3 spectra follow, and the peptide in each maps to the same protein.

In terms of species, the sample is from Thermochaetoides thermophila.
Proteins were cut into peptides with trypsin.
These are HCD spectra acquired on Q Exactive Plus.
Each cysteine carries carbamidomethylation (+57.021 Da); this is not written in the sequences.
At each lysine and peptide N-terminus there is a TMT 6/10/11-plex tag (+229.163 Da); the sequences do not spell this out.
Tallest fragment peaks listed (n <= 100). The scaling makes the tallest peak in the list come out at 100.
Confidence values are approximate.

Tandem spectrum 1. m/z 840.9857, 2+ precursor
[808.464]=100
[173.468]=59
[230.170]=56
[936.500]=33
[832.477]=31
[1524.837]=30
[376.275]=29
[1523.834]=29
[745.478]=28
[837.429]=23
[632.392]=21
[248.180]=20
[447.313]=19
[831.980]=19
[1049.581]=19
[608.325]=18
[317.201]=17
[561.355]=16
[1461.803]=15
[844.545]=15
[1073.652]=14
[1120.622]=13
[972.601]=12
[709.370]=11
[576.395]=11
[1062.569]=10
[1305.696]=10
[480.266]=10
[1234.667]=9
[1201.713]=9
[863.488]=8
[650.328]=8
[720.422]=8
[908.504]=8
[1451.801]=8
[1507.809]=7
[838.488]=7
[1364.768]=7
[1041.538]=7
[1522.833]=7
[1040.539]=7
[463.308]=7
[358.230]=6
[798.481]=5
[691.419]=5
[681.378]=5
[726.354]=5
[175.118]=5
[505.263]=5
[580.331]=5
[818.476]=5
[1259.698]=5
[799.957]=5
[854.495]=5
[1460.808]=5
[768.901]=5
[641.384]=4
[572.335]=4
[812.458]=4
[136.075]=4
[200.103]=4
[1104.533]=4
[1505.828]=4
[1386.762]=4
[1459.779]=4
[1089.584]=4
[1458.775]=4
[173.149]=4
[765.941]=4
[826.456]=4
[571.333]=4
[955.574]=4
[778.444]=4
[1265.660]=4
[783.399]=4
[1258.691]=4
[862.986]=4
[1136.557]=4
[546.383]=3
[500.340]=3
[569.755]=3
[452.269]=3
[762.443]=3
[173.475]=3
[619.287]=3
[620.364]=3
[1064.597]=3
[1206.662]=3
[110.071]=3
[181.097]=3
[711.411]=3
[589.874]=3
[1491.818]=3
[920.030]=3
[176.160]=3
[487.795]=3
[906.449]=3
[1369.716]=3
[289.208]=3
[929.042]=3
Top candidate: SYQTQVLANAK (99%)
Interpreted peaks:
* 136.075 = Imm-Y
* 230.170 = whole tag
* 289.208 = a1
* 317.201 = b1
* 376.275 = y1
* 447.313 = y2
* 452.269 = a2
* 480.266 = b2
* 561.355 = y3
* 580.331 = a3
* 608.325 = b3
* 632.392 = y4
* 681.378 = a4
* 709.370 = b4
* 745.478 = y5
* 831.980 = precursor-H2O++
* 832.477 = precursor-NH3++
* 837.429 = b5
* 844.545 = y6
* 908.504 = a6
* 936.500 = b6
* 955.574 = y7-NH3
* 972.601 = y7
* 1049.581 = b7
* 1073.652 = y8
* 1120.622 = b8
* 1201.713 = y9
* 1206.662 = a9
* 1234.667 = b9
* 1305.696 = b10
* 1364.768 = y10

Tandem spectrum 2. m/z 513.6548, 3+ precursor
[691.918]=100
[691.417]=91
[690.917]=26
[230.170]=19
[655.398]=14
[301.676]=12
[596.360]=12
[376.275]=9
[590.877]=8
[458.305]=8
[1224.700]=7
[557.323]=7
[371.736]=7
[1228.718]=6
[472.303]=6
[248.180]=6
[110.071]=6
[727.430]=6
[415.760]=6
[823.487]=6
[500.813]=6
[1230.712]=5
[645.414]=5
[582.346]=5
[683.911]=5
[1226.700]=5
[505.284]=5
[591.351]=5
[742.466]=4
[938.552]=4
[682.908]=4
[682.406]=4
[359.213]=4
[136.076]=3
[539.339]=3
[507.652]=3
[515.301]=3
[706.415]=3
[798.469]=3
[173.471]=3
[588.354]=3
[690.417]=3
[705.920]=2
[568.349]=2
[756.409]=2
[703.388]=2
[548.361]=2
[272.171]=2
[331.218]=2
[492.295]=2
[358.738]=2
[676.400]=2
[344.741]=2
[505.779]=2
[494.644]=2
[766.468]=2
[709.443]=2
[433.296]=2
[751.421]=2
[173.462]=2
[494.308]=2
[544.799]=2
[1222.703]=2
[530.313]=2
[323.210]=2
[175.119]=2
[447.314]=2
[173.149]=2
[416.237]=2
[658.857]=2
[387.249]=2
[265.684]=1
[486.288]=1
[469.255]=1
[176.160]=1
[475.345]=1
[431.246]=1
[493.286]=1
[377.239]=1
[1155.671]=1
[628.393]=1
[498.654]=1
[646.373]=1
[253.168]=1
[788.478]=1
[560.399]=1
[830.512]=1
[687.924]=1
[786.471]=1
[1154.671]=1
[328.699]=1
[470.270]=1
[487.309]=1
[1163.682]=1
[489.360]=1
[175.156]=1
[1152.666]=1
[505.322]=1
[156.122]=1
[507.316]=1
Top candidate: EKGGLGYK (99%)
Interpreted peaks:
* 136.076 = Imm-Y
* 230.170 = whole tag
* 331.218 = a1
* 358.738 = b2++
* 359.213 = b1
* 376.275 = y1
* 387.249 = b3++
* 415.760 = b4++
* 472.303 = b5++
* 492.295 = b6-NH3++
* 500.813 = b6++
* 507.652 = precursor-H2O+++
* 539.339 = y2
* 582.346 = b7++
* 590.877 = y7++
* 596.360 = y3
* 709.443 = y4
* 766.468 = y5
* 823.487 = y6
* 830.512 = b4
* 1163.682 = b7
Probable second peptide in the scan: GGAAAVAAPPTAK/3 at m/z 513.98, with y2 447.314, b4 486.288, y3 548.361, b5 557.323, y4 645.414, b7 727.430, y5 742.466, b8 798.469

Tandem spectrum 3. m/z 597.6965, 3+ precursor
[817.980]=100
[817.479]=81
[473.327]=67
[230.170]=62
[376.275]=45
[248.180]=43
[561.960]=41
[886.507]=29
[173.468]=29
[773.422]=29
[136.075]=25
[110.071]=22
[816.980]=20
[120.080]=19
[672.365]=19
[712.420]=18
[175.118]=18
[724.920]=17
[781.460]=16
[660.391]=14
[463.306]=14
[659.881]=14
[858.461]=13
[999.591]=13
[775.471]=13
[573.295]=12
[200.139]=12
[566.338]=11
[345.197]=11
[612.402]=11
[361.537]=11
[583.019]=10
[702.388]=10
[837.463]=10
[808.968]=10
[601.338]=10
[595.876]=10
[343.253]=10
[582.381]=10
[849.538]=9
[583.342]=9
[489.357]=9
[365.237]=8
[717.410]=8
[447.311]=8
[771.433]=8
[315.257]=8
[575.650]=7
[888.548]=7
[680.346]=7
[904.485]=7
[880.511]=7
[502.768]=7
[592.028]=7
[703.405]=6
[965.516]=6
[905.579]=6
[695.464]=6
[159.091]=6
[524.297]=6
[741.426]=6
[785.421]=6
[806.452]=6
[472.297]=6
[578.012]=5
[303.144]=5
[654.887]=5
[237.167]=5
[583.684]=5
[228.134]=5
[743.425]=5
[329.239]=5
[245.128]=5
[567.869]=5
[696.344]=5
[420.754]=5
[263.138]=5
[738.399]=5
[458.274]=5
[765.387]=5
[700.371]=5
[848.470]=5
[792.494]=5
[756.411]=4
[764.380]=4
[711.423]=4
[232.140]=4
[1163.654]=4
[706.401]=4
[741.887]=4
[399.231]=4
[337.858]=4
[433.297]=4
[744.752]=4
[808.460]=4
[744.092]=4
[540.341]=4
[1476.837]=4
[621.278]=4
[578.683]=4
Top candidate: LEETALLYRPK (99%)
Interpreted peaks:
* 136.075 = Imm-Y
* 230.170 = whole tag
* 237.167 = y2++
* 315.257 = a1
* 343.253 = b1
* 376.275 = y1
* 472.297 = b2
* 473.327 = y2
* 592.028 = precursor-NH3+++
* 595.876 = y8++
* 601.338 = b3
* 612.402 = y3-NH3
* 659.881 = b9++
* 660.391 = y9++
* 702.388 = b4
* 724.920 = y10++
* 773.422 = b5
* 775.471 = y4-NH3
* 792.494 = y4
* 886.507 = b6
* 888.548 = y5-NH3
* 905.579 = y5
* 999.591 = b7

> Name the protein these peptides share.
Serine hydroxymethyltransferase (CTHT_0047070, G0S9T2, Chaetomium thermophilum).

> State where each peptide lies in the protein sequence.
LEETALLYRPK (218-228), SYQTQVLANAK (358-368), EKGGLGYK (379-386).

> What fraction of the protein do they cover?
Covered residues: 30/532 (6%).